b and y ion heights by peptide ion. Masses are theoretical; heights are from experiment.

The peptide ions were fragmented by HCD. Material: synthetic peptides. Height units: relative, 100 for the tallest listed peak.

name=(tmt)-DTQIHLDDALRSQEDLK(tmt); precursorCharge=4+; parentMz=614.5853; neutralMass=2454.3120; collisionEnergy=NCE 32
#ProductMz	INTENSITY	ion
574.303	100	b3
687.387	82	b4
816.444	75	y12(2+)
759.902	71	y11(2+)
489.360	35	y2
644.875	35	y9(2+)
702.388	33	y10(2+)
412.727	28	b5(2+)
376.276	26	y1
884.973	23	y13(2+)
446.245	14	b2
584.296	13	b8(2+)
590.318	13	y13(3+)
345.197	11	b1
948.520	11	y6
604.387	9	y3
733.429	8	y4
526.782	7	b7(2+)
619.814	7	b9(2+)
609.356	6	y8(2+)
983.987	6	b15(2+)
656.327	5	b15(3+)
824.446	5	b5
469.269	4	b6(2+)
861.488	3	y5
941.515	3	y14(2+)
503.274	2	b11(3+)
552.814	2	y7(2+)
704.381	2	y16(3+)
754.407	1	b11(2+)
1167.584	1	b8

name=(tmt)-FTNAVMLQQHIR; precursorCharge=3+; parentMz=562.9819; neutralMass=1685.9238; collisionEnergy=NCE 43
#ProductMz	INTENSITY	ion
592.329	100	b3
663.366	100	b4
762.435	42	b5
925.504	35	y7
175.119	31	y1
681.379	31	y5
794.463	28	y6
377.239	24	b1
478.286	21	b2
553.320	20	y4
288.203	17	y2
425.262	15	y3
893.475	11	b6
548.308	4	y9(2+)

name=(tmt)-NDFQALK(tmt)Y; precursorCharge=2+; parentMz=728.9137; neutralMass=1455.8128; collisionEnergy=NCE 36
#ProductMz	INTENSITY	ion
459.240	100	b2
734.367	59	b4
805.404	57	b5
539.339	39	y2
918.488	37	b6
723.460	33	y4
606.308	29	b3
638.377	28	b7(2+)
652.423	28	y3
998.587	26	y6
344.213	23	b1
851.519	14	y5
1113.614	8	y7

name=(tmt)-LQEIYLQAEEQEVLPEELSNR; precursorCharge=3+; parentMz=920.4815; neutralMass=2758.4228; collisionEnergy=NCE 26
#ProductMz	INTENSITY	ion
844.416	100	y7
957.500	38	y8
1117.646	25	b7
876.503	22	b5
989.587	19	b6
1056.568	19	y9
713.440	15	b4
1188.683	13	b8
1317.725	12	b9
1185.611	10	y10
1446.768	10	b10
376.194	6	y3
1313.670	6	y11
422.712	5	y7(2+)
479.254	4	y8(2+)
489.278	4	y4
618.321	4	y5
1442.712	4	y12
600.355	3	b3
175.119	2	y1
289.162	2	y2
747.363	2	y6
1571.755	2	y13
343.254	1	b1
1802.937	1	b13

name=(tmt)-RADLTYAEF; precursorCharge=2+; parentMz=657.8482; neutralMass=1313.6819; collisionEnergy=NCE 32
#ProductMz	INTENSITY	ion
575.309	100	b8(2+)
510.787	71	b7(2+)
475.269	51	b6(2+)
1020.568	31	b7
949.530	27	b6
166.086	19	y1
393.737	18	b5(2+)
572.335	18	b3
1149.610	17	b8
786.467	16	b5
685.419	6	b4
295.129	3	y2
343.213	3	b4(2+)
366.166	2	y3
386.271	2	b1
457.308	2	b2

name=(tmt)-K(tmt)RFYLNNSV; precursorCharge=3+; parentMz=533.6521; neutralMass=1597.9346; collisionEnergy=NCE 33
#ProductMz	INTENSITY	ion
697.919	100	b7(2+)
640.898	64	b6(2+)
741.435	31	b8(2+)
205.118	29	y2
118.086	17	y1
583.876	13	b5(2+)
527.334	12	b4(2+)
372.268	3	b2(2+)
319.161	2	y3
433.204	2	y4
445.802	1	b3(2+)

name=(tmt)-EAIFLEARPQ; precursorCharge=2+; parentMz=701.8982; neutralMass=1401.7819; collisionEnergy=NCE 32
#ProductMz	INTENSITY	ion
932.529	100	b6
471.267	84	y4
1003.566	63	b7
1044.584	57	y9
690.402	51	b4
359.213	43	b1
543.334	43	b3
803.486	42	b5
860.462	42	y7
430.250	33	b2
973.547	23	y8
713.394	21	y6
400.230	15	y3
600.310	7	y5
244.129	5	y2